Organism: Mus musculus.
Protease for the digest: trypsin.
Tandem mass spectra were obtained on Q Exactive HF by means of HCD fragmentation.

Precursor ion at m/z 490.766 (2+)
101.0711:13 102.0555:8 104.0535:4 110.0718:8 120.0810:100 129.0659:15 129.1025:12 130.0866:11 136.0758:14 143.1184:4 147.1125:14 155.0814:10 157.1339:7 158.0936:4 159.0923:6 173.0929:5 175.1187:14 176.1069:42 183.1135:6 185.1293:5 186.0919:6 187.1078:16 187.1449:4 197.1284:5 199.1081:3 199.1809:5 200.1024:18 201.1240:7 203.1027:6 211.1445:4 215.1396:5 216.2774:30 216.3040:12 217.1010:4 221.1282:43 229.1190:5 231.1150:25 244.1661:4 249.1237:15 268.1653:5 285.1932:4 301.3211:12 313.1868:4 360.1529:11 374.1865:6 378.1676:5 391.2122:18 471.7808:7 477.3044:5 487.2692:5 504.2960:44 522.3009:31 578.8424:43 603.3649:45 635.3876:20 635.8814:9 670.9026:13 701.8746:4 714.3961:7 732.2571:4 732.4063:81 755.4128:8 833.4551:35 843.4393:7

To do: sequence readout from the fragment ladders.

The precursor is at m/z 490.766, its charge is 2+, and its neutral mass is 979.517 Da.

We read the y series from the C-terminus, starting from water plus a proton (19.018):
y1 175.1187: +156.1009 = R
y3 391.2122: +216.0935 = a mass that would fit C + L/I, or D + T, or E + S
y4 504.2960: +113.0838 = L/I
y5 603.3649: +99.0689 = V
y6 732.4063: +129.0414 = E
y7 833.4551: +101.0488 = T
The whole peptide (MH+) lies 147.07 above the last y ion, matching F

Reading from the N-terminal end, the b series starts at a proton (1.007):
b2 249.1237: +248.1164 = a mass that would fit F + T
b3 378.1676: +129.0439 = E

The steps fix FTEVL<216.0935>R, where a mass stands for residues that they leave open. Any L could be I.

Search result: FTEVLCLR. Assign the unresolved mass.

216.0935 Da is CL, whose residues add up to 216.093.
The whole peptide comes to 979.516 Da, against 979.517 measured.

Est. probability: 0.99
Fragment ions:
120.0810: imm. F
732.4063: y6
603.3649: y5
504.2960: y4
221.1282: a2
833.4551: y7
231.1150: b2-H2O
391.2122: y3
249.1237: b2
175.1187: y1
360.1529: b3-H2O
102.0555: imm. E
714.3961: y6-H2O
201.1240: internal EV-CO
374.1865: y3-NH3
229.1190: internal EV
378.1676: b3
487.2692: y4-NH3
217.1010: internal LC
158.0936: y1-NH3